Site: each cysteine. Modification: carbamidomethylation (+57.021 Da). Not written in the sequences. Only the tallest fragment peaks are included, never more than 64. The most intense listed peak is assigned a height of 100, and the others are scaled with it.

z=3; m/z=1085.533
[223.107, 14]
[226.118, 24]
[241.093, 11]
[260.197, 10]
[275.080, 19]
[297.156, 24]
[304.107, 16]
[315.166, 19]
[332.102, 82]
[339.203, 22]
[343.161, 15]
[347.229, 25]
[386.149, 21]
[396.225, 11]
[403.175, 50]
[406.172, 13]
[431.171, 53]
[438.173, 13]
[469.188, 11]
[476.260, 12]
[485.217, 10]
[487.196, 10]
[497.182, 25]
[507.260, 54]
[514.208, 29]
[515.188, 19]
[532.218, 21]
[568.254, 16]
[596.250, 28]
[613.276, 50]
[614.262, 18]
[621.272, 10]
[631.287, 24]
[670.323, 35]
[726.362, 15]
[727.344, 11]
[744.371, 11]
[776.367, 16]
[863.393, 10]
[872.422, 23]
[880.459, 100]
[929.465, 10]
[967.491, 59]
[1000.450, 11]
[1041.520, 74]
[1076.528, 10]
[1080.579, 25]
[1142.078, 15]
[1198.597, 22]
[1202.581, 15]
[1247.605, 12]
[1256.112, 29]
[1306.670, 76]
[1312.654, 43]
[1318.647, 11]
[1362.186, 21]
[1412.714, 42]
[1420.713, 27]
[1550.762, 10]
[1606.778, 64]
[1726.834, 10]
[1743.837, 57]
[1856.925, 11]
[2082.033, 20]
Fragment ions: 260.197 -> y2 +IK, 347.229 -> y3 +S, 507.260 -> y4 +C, 670.323 -> y5 +Y, 880.459 -> y7 +PL, 967.491 -> y8 +S, 1080.579 -> y9 +L, 1306.670 -> y11 +PE, 1420.713 -> y12 +N, 1606.778 -> y14 +GE, 1743.837 -> y15 +H, 872.422 -> y15^2, 1856.925 -> y16 +I, 2082.033 -> y18 +PQ, 1041.520 -> y18^2, 1198.597 -> y21^2 +NLS, 1256.112 -> y22^2 +D, 1312.654 -> y23^2 +L, 1362.186 -> y24^2 +V, 1412.714 -> y25^2 +T, 332.102 -> b3 +GCN, 431.171 -> b4 +V, 532.218 -> b5 +T, 631.287 -> b6 +V, 744.371 -> b7 +L, 1076.528 -> y19-NH3^2, 1247.605 -> y22-NH3^2, 514.208 -> b5-H2O, 515.188 -> b5-NH3, 613.276 -> b6-H2O, 614.262 -> b6-NH3, 726.362 -> b7-H2O, 727.344 -> b7-NH3, 304.107 -> a3, 403.175 -> a4, 226.118 -> int PQ, 275.080 -> int CN, 297.156 -> int NVT-H2O, 315.166 -> int NVT, 339.203 -> int PQI, 343.161 -> int LDN, 438.173 -> int HGEN, 476.260 -> int PQIH, 621.272 -> int PLYCS
First choice: GCNVTVLDNLSPQIHGENPELSPLYCSIK (firm)
Mods: only the fixed ones
Chemical formula: C140H224N38O47S2
Theoretical neutral mass: 3253.5747 Da
Share of listed intensity explained: 84%
Bond coverage: 19 of 28
From protein: NAD dependent epimerase/dehydratase (VSAL_I3029, B6EHD6)
Protein positions: 26-54

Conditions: The specimen is from Aliivibrio salmonicida LFI1238. Experimental condition: strain: LFI1238; medium: minimal medium with 1% beta-chitin as sole carbon source; time: mid-exponential phase. Protein cleavage by trypsin. Instrument: Q Exactive; fragmentation: HCD.